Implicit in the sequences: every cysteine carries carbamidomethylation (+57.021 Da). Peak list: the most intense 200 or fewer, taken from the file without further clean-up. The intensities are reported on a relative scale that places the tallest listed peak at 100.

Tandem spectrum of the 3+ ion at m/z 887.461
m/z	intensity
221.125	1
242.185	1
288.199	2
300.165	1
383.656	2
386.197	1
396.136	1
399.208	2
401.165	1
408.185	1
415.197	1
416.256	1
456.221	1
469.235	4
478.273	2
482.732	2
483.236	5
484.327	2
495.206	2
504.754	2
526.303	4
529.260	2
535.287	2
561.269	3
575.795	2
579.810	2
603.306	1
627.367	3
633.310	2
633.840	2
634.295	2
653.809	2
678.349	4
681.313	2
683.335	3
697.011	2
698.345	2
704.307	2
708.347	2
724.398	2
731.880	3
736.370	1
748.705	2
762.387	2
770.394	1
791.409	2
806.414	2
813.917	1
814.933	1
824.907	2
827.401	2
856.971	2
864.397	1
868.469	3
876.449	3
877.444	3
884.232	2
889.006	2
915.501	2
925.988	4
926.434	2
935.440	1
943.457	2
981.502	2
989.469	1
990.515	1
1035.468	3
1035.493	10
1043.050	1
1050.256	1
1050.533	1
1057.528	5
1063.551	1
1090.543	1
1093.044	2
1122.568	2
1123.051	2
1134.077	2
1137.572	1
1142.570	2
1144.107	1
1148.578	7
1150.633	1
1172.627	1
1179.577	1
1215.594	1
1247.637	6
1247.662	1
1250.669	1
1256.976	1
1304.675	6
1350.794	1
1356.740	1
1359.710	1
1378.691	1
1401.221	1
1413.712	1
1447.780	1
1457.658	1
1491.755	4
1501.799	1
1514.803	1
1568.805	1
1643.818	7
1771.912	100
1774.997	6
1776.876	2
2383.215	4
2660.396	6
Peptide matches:
  VVAFHESGHALVGWLLEHTEAVMK, 99%
Calculated monoisotopic mass: 2659.3581 Da
Source protein: Mitochondrial inner membrane m-AAA protease component paraplegin (Spg7, Q3ULF4)
Measured neutral mass: 2659.361 Da
Marked peaks: a3 242.19, y7-H2O²⁺ 399.21, b9²⁺ 482.73, y9²⁺ 529.26, y6 678.35, b6 683.34, y12-H2O²⁺ 698.35, b7 770.39, b8 827.40, y8-H2O 926.43, b10 1035.49, y9 1057.53, y20²⁺ 1122.57, b21²⁺ 1142.57, b11 1148.58, b12 1247.66, b13 1304.68, y12 1413.71, b22 2383.22

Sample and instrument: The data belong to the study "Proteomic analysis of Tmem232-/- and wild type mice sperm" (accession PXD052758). The material is from Mus musculus. Sample details: material: sperm from caudal epididymis; time: 8 weeks old; multiplexed genotypes: Tmem232 knockout and wild type. Digestion was done with trypsin. Recorded on timsTOF Pro. Processing: isotope clusters collapsed and converted to charge 1; other peaks left as measured.